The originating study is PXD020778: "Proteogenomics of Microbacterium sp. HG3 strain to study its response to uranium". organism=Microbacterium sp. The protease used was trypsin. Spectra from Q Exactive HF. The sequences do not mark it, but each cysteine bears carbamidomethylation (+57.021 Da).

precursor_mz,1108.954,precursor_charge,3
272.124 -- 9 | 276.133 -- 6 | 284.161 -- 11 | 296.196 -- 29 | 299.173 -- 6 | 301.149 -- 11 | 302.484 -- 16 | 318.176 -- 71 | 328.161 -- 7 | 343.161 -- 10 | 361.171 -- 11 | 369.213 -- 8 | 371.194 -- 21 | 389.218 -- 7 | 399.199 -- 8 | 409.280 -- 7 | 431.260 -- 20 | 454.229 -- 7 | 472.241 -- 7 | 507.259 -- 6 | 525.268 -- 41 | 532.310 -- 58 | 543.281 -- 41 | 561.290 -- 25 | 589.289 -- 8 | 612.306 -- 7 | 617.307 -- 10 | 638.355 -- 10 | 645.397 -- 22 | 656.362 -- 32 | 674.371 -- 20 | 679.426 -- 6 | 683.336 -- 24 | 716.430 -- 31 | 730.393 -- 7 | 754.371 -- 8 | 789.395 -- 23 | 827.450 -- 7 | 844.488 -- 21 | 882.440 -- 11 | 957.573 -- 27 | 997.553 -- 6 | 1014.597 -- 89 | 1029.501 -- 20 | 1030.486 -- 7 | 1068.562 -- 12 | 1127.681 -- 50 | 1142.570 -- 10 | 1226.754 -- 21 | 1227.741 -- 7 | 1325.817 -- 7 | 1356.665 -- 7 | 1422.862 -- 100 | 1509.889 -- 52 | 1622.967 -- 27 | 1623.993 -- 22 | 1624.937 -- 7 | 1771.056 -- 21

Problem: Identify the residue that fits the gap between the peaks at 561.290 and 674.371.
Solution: The spacing of 113.081 matches leucine or isoleucine (L/I), whose residue mass is 113.084.

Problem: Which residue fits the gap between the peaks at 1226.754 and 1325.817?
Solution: Observed 99.063, residue mass 99.068, matched to valine (V).

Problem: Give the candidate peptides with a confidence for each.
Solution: TVSTTAIDPTVAAGAAQFLSPVVLGLQALTINGK [very high]

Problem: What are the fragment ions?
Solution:
- 1422.862: y14
- 1014.597: y10
- 318.176: y3
- 532.310: y5
- 1509.889: y15
- 1127.681: y11
- 543.281: b6-H2O
- 656.362: b7-H2O
- 716.430: y7
- 296.196: int. PVV
- 1622.967: y16
- 957.573: y9
- 561.290: b6
- 789.395: b8
- 645.397: y6
- 844.488: y8
- 371.194: b4-H2O
- 1226.754: y12
- 431.260: y4
- 674.371: b7
- 1068.562: b11-H2O
- 301.149: y3-NH3
- 284.161: int. SPV
- 361.171: int. STTA
- 369.213: int. PTVA
- 472.241: b5-H2O
- 409.280: int. PVVL
- 328.161: int. GAAQ
- 1325.817: y13
- 389.218: int. QFL
- 827.450: y8-NH3
- 997.553: y10-NH3
- 276.133: int. QF
- 299.173: int. GLQ

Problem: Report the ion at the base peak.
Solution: You are looking at y14 at m/z 1422.862, which corresponds to the last 14 residues (PVVLGLQALTINGK), charge 1+.

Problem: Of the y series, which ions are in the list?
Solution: y3, y4, y5, y6, y7, y8, y9, y10, y11, y12, y13, y14, y15 and y16.